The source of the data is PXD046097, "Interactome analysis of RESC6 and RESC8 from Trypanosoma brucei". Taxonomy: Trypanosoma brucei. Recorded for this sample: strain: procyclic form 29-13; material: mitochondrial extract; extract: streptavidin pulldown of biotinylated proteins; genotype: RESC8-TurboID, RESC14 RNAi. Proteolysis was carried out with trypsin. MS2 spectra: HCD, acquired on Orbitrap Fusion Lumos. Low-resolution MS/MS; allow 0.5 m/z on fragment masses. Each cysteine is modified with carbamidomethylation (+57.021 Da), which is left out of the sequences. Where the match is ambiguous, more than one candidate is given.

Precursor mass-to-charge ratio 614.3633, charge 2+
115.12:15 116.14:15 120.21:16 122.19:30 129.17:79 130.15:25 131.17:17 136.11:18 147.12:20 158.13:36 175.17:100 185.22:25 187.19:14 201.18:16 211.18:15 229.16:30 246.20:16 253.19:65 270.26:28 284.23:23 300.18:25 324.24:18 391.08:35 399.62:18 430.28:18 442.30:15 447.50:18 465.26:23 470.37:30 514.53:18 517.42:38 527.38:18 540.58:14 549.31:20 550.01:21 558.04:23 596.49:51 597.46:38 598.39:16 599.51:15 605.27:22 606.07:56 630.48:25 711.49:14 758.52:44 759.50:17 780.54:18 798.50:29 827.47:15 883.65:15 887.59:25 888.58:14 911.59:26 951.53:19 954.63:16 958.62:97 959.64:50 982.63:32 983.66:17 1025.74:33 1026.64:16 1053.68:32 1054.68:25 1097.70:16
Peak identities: 175.17 is y1 +R, 246.20 is y2 +A, 430.28 is y4 +LA, 517.42 is y5 +S, 630.48 is y6 +I, 758.52 is y7 +Q, 887.59 is y8 +E, 958.62 is y9 +A, 558.04 is y10++ +R, 270.26 is b2 +LR, 470.37 is b4 +AE, 711.49 is b6 +QI, 798.50 is b7 +S, 911.59 is b8 +L, 982.63 is b9 +A, 1053.68 is b10 +A, 158.13 is y1-NH3, 229.16 is y2-NH3, 300.18 is y3-NH3, 1097.70 is y10-NH3, 253.19 is b2-NH3, 324.24 is b3-NH3, 780.54 is b7-H2O, 442.30 is a4, 883.65 is a8, 954.63 is a9, 759.50 is y7 M+1, 888.58 is y8 M+1, 959.64 is y9 M+1, 983.66 is b9 M+1, 1054.68 is b10 M+1
Best hit: LRAEQISLAAR
Estimated confidence: 0.99
Not ruled out: n/a
Elemental formula: C52H94N18O16
Monoisotopic mass: 1226.7095 Da
Mass error: +2.1 ppm
Source protein: DM10 domain-containing protein (Tb11.47.0006, Q387A9)
Position in protein: 644-654
Species: Trypanosoma brucei
Neutral mass: 1226.712 Da
Order taken from the database: none